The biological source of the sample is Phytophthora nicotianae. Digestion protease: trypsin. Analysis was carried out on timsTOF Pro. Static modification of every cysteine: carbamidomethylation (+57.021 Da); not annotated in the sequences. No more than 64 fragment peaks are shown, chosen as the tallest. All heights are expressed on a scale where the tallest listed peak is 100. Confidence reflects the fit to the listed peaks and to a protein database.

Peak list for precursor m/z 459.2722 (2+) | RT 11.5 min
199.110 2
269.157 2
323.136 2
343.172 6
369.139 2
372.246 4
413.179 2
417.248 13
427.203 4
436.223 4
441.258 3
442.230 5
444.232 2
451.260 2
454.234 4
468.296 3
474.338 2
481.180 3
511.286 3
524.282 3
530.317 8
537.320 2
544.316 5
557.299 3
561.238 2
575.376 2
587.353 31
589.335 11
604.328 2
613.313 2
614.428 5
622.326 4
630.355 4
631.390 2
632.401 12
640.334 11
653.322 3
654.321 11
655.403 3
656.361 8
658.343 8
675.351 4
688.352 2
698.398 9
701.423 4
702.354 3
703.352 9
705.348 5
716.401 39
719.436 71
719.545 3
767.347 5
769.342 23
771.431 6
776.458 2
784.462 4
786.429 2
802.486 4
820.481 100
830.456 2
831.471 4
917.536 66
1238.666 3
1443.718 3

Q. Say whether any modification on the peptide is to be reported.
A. None to report.

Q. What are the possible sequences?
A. PTSGTLTIK (confident)

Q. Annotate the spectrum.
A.
b2: 199.110
y4: 474.338
b6: 557.299
y5: 575.376
a7: 630.355
y6: 632.401
b7-H2O: 640.334
b7: 658.343
y7-H2O: 701.423
y7: 719.436
b8: 771.431
y8-H2O: 802.486
y8: 820.481
precursor: 917.536

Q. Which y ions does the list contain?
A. y4, y5, y6, y7 and y8.

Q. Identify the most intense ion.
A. The ion y8 accounts for m/z 820.481: the last 8 residues (TSGTLTIK), charge 1+.

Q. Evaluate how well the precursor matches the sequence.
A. The m/z should be 459.2687 in theory, so the error is +7.5 ppm.